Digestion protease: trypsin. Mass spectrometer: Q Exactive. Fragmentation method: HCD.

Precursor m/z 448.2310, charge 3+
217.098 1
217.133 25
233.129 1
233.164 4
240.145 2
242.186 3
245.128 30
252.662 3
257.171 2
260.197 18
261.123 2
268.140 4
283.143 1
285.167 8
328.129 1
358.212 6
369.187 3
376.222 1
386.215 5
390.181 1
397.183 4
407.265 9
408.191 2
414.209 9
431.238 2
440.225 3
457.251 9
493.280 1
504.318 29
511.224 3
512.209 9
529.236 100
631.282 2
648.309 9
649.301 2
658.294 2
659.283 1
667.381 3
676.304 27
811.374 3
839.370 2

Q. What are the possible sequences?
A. RQEDFYPFLK (confidence 99%)

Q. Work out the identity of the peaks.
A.
ion	m/z
y2	260.197
y3	407.265
y4	504.318
y4++	252.662
y5	667.381
b2	285.167
b3	414.209
b4	529.236
b5	676.304
b6	839.370
y2-H2O	242.186
b2-NH3	268.140
b3-NH3	397.183
b4-H2O	511.224
b4-NH3	512.209
b5-H2O	658.294
b5-NH3	659.283
a2	257.171
a3	386.215
a5	648.309
a6	811.374
int PF-CO	217.133
int YP-CO	233.129
int PF	245.128
int YP	261.123
int PFL	358.212
int FYP	408.191

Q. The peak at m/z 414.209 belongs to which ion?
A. The peak at m/z 414.209 is the ion b3, which here means the first 3 residues (RQE), charge 1+.